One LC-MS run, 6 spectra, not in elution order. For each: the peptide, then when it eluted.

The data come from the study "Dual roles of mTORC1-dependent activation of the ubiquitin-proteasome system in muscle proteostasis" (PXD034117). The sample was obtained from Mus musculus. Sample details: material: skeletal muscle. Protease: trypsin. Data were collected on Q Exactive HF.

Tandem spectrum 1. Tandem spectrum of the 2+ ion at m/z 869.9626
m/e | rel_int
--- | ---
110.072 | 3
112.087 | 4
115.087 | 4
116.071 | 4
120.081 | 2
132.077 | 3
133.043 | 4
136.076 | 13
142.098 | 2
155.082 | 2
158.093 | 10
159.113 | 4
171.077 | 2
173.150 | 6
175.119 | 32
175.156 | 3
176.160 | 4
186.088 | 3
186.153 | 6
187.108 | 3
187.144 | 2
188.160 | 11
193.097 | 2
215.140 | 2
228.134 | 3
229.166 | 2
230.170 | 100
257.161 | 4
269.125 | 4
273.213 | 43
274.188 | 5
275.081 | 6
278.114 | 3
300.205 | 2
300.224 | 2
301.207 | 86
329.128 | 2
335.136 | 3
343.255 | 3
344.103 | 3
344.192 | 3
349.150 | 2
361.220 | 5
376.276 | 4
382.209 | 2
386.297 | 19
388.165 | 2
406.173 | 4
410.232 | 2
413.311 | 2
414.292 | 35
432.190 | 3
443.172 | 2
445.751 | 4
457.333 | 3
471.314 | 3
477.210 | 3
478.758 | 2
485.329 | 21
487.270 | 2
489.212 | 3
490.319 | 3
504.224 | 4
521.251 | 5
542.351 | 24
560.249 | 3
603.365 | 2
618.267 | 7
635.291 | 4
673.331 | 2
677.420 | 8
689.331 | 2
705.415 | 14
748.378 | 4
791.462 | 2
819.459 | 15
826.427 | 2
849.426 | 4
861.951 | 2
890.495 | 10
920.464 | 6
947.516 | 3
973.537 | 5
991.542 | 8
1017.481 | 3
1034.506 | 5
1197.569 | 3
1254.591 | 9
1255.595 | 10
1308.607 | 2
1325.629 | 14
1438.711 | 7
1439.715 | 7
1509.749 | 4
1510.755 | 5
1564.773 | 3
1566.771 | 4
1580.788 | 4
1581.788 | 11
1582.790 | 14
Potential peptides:
  [+229.1629]-AIAGYNATLNC[+57.0215]SVR	0.99
Matched peaks: 112.09 -> R-NH3 immonium; 133.04 -> C(cam) immonium; 136.08 -> Y immonium; 158.09 -> y1-NH3; 159.11 -> internal SV-CO; 175.12 -> y1; 186.09 -> internal NA; 187.11 -> internal SV; 187.14 -> internal TL-CO; 215.14 -> internal TL; 228.13 -> internal LN; 230.17 -> cleaved tag; 257.16 -> y2-NH3; 273.21 -> a1; 274.19 -> y2; 275.08 -> internal NC[+57.0215]; 278.11 -> internal YN; 301.21 -> b1; 335.14 -> internal GYN; 344.19 -> y3-NH3; 349.15 -> internal YNA; 361.22 -> y3; 386.30 -> a2; 388.17 -> internal LNC[+57.0215]; 406.17 -> internal AGYN; 414.29 -> b2; 457.33 -> a3; 485.33 -> b3; 489.21 -> internal TLNC[+57.0215]; 504.22 -> y4-NH3; 521.25 -> y4; 542.35 -> b4; 618.27 -> y5-NH3; 635.29 -> y5; 677.42 -> a5; 705.42 -> b5; 748.38 -> y6; 791.46 -> a6; 819.46 -> b6; 849.43 -> y7; 890.50 -> b7; 920.46 -> y8; 973.54 -> b8-H2O; 991.54 -> b8; 1017.48 -> y9-NH3; 1034.51 -> y9; 1197.57 -> y10; 1254.59 -> y11; 1255.60 -> y11 isotope; 1308.61 -> y12-NH3; 1325.63 -> y12; 1438.71 -> y13; 1439.72 -> y13 isotope
RT: 45.9 min

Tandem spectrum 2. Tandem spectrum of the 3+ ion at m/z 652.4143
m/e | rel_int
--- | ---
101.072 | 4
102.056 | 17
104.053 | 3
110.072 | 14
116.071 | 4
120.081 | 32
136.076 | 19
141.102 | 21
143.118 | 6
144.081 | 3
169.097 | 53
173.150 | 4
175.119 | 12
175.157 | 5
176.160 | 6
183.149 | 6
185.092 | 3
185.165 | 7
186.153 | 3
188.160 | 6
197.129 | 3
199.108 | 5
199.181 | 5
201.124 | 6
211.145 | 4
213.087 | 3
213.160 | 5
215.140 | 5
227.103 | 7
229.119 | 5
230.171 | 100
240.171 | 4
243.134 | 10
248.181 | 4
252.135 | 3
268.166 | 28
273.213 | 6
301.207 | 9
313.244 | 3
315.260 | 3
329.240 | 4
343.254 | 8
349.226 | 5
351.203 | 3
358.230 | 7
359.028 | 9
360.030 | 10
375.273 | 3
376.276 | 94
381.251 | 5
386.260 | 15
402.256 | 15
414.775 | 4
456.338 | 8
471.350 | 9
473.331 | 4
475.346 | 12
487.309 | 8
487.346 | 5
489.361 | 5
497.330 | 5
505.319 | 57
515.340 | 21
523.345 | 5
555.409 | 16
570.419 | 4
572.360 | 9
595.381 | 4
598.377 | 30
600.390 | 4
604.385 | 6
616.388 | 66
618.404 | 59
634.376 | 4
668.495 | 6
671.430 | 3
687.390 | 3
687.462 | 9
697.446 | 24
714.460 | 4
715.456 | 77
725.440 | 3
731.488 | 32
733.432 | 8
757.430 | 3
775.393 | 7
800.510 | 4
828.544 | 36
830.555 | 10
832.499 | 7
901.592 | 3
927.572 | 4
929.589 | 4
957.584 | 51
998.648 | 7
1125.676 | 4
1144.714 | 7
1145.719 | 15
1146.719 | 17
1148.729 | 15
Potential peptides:
  [+229.1629]-ATLTVLEPAVIIEK[+229.1629]	0.99
Matched peaks: 102.06 -> E immonium; 141.10 -> internal PA-CO; 169.10 -> internal PA; 185.17 -> internal VL-CO; 197.13 -> internal TL-H2O; 199.11 -> internal EP-CO; 201.12 -> internal TV; 213.16 -> internal VL; 215.14 -> internal TL; 227.10 -> internal EP; 230.17 -> cleaved tag; 243.13 -> internal LE; 268.17 -> internal PAV; 273.21 -> a1; 301.21 -> b1; 376.28 -> y1; 381.25 -> internal PAVI; 402.26 -> b2; 487.31 -> y2-H2O; 487.35 -> a3; 497.33 -> b3-H2O; 505.32 -> y2; 515.34 -> b3; 598.38 -> b4-H2O; 600.39 -> y3-H2O; 616.39 -> b4; 618.40 -> y3; 687.46 -> a5; 697.45 -> b5-H2O; 714.46 -> y4-NH3; 715.46 -> b5; 731.49 -> y4; 828.54 -> b6; 830.56 -> y5; 901.59 -> y6; 929.59 -> a7; 957.58 -> b7; 998.65 -> y7; 1125.68 -> b9
RT: 88.0 min

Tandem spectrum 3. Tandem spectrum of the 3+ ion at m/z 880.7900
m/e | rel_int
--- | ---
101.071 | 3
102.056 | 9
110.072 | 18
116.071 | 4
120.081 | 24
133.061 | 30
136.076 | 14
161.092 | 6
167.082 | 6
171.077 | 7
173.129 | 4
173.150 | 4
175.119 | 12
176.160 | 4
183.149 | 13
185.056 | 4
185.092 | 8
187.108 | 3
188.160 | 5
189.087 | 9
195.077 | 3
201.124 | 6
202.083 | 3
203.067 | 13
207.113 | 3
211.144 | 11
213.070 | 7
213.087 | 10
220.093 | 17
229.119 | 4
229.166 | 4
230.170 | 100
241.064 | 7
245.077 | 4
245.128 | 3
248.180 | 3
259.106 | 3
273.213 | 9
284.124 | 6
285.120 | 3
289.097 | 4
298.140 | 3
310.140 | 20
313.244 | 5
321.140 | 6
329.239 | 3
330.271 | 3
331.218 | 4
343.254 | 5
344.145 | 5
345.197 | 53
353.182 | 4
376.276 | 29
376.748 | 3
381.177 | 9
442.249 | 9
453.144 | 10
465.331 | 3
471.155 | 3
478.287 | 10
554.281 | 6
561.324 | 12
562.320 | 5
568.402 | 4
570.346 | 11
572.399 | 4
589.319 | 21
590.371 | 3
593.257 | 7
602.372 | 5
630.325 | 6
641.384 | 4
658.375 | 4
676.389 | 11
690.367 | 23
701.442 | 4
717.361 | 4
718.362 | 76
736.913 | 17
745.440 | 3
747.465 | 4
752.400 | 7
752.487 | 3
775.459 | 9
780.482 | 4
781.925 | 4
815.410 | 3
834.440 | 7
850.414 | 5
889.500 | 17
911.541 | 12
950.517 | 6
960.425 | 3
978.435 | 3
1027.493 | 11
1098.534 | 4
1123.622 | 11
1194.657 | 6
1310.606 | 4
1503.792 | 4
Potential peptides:
  [+229.1629]-DPFEPPDAPDK[+229.1629]PIVEDVTSN	0.99
Matched peaks: 102.06 -> E immonium; 120.08 -> F immonium; 133.06 -> y1; 202.08 -> y2-H2O; 203.07 -> y2-NH3; 220.09 -> y2; 230.17 -> cleaved tag; 284.12 -> internal PDA; 310.14 -> internal PPD; 321.14 -> y3; 344.15 -> internal VED; 345.20 -> b1; 381.18 -> internal PPDA; 442.25 -> b2; 554.28 -> internal PIVED; 561.32 -> a3; 568.40 -> internal K[+229.1629]PI; 570.35 -> internal PDK[+229.1629]; 589.32 -> b3; 593.26 -> internal PPDAPD; 641.38 -> internal APDK[+229.1629]; 690.37 -> a4; 718.36 -> b4; 780.48 -> internal PDK[+229.1629]PI; 815.41 -> b5; 834.44 -> b11++; 1027.49 -> b7; 1098.53 -> b8; 1310.61 -> b10
RT: 71.0 min

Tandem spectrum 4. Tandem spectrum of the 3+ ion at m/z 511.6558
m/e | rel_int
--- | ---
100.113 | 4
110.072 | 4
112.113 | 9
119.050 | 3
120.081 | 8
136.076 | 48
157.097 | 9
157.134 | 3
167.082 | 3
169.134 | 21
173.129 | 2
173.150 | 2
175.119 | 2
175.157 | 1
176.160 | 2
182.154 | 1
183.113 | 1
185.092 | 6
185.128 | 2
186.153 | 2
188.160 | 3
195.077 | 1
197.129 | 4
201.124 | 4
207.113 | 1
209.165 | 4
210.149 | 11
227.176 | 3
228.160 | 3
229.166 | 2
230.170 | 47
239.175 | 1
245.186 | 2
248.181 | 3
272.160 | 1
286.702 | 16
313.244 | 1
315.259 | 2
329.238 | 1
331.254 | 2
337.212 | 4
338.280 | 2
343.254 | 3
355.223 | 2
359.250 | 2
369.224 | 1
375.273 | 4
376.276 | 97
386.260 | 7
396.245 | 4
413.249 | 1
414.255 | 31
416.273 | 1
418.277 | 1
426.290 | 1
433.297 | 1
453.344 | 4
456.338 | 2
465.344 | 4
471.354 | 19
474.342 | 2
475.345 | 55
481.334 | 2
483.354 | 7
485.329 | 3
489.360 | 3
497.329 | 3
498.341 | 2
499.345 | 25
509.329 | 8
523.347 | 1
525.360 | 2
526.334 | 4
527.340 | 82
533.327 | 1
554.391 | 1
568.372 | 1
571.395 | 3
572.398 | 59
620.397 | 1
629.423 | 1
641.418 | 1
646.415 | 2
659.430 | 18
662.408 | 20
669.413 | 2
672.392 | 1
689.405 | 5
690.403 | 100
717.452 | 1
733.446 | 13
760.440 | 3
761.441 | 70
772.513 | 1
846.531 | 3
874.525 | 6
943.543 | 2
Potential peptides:
  [+229.1629]-PSLYALSPVK[+229.1629]	0.99
Matched peaks: 136.08 -> Y immonium; 157.10 -> internal SP-CO; 157.13 -> internal AL-CO; 167.08 -> internal SP-H2O; 169.13 -> internal PV-CO; 173.13 -> internal SL-CO; 183.11 -> internal SL-H2O; 185.09 -> internal SP; 185.13 -> internal AL; 197.13 -> internal PV; 201.12 -> internal SL; 230.17 -> cleaved tag; 272.16 -> internal ALS; 286.70 -> y3++; 359.25 -> y1-NH3; 376.28 -> y1; 386.26 -> a2; 396.25 -> b2-H2O; 414.26 -> b2; 475.35 -> y2; 499.35 -> a3; 509.33 -> b3-H2O; 527.34 -> b3; 554.39 -> y3-H2O; 572.40 -> y3; 641.42 -> y4-H2O; 659.43 -> y4; 662.41 -> a4; 672.39 -> b4-H2O; 690.40 -> b4; 733.45 -> a5; 761.44 -> b5; 772.51 -> y5; 846.53 -> a6; 874.53 -> b6; 943.54 -> b7-H2O
RT: 67.7 min

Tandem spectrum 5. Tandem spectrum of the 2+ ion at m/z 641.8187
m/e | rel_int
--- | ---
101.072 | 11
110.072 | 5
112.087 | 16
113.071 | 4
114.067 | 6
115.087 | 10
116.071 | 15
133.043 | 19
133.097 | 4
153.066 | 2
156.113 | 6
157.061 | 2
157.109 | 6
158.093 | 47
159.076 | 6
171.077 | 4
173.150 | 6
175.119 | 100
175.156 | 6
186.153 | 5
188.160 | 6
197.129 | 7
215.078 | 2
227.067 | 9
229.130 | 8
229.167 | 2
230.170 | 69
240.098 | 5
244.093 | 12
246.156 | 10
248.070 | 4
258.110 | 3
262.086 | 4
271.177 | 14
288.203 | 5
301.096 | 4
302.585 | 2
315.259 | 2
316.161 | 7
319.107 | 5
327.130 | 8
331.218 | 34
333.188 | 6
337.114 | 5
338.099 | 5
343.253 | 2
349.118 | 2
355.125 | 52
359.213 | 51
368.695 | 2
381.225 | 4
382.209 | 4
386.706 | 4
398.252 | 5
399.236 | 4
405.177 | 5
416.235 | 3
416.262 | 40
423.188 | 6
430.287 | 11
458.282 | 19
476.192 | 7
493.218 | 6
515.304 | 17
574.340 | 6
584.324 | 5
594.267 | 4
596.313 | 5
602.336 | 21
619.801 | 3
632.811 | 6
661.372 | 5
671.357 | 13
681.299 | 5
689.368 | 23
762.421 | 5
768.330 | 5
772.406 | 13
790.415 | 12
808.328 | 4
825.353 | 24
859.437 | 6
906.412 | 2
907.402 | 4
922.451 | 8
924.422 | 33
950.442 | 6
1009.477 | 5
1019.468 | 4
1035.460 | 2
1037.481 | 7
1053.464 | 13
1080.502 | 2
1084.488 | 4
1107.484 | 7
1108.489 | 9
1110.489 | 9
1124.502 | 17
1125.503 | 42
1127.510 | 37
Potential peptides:
  [+229.1629]-EVGSSTC[+57.0215]SAR	0.99
Matched peaks: 112.09 -> R-NH3 immonium; 133.04 -> C(cam) immonium; 157.11 -> y1-H2O; 158.09 -> y1-NH3; 159.08 -> internal SA; 175.12 -> y1; 229.13 -> y2-NH3; 230.17 -> cleaved tag; 246.16 -> y2; 248.07 -> internal C[+57.0215]S; 262.09 -> internal TC[+57.0215]; 301.10 -> internal C[+57.0215]SA-H2O; 316.16 -> y3-NH3; 319.11 -> internal C[+57.0215]SA; 331.22 -> a1; 333.19 -> y3; 349.12 -> internal STC[+57.0215]; 359.21 -> b1; 430.29 -> a2; 458.28 -> b2; 476.19 -> y4-NH3; 493.22 -> y4; 515.30 -> b3; 574.34 -> a4; 584.32 -> b4-H2O; 594.27 -> y5; 602.34 -> b4; 632.81 -> parent-H2O++; 661.37 -> a5; 671.36 -> b5-H2O; 681.30 -> y6; 689.37 -> b5; 762.42 -> a6; 768.33 -> y7; 772.41 -> b6-H2O; 790.42 -> b6; 808.33 -> y8-NH3; 825.35 -> y8; 906.41 -> y9-H2O; 907.40 -> y9-NH3; 922.45 -> a7; 924.42 -> y9; 950.44 -> b7; 1009.48 -> a8; 1019.47 -> b8-H2O; 1037.48 -> b8
RT: 17.9 min

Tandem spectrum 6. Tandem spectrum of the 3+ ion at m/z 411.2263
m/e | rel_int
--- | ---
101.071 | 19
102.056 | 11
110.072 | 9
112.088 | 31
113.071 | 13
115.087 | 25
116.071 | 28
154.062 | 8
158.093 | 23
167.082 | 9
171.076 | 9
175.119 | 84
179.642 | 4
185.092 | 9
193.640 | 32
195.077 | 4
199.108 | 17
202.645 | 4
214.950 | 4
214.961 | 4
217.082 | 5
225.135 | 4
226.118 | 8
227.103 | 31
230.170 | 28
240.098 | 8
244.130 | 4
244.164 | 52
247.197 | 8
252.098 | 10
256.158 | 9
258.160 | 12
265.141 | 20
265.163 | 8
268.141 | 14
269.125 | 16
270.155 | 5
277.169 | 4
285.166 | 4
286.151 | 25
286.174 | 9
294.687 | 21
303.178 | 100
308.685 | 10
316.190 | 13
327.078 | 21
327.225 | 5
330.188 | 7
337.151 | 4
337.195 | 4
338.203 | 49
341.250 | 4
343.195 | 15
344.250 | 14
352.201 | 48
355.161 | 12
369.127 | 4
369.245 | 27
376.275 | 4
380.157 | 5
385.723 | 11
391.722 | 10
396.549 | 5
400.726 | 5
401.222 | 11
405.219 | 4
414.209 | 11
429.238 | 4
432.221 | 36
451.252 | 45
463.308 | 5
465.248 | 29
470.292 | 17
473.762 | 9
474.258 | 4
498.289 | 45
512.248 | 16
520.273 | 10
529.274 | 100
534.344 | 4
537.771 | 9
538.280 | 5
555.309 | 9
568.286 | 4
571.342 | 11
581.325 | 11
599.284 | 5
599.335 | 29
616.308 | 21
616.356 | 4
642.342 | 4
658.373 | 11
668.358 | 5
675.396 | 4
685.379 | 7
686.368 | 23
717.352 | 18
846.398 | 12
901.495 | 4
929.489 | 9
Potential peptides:
  [+229.1629]-RETSPEQR	0.99
Matched peaks: 101.07 -> Q immonium; 102.06 -> E immonium; 112.09 -> R-NH3 immonium; 158.09 -> y1-NH3; 167.08 -> internal SP-H2O; 175.12 -> y1; 185.09 -> internal SP; 193.64 -> b1++; 199.11 -> internal PE-CO; 227.10 -> internal PE; 230.17 -> cleaved tag; 258.16 -> b2++; 265.14 -> y4++; 285.17 -> y2-H2O; 286.15 -> y2-NH3; 303.18 -> y2; 308.69 -> b3++; 337.15 -> internal PEQ-H2O; 343.20 -> b4-H2O++; 352.20 -> b4++; 355.16 -> internal PEQ; 391.72 -> b5-H2O++; 400.73 -> b5++; 405.22 -> parent-H2O+++; 414.21 -> y3-H2O; 432.22 -> y3; 465.25 -> b6++; 498.29 -> b2-NH3; 512.25 -> y4-NH3; 520.27 -> b7-H2O++; 529.27 -> y4; 599.28 -> y5-NH3; 599.34 -> b3-NH3; 616.31 -> y5; 616.36 -> b3; 685.38 -> b4-H2O; 686.37 -> b4-NH3; 717.35 -> y6; 846.40 -> y7; 901.50 -> a6; 929.49 -> b6
RT: 16.0 min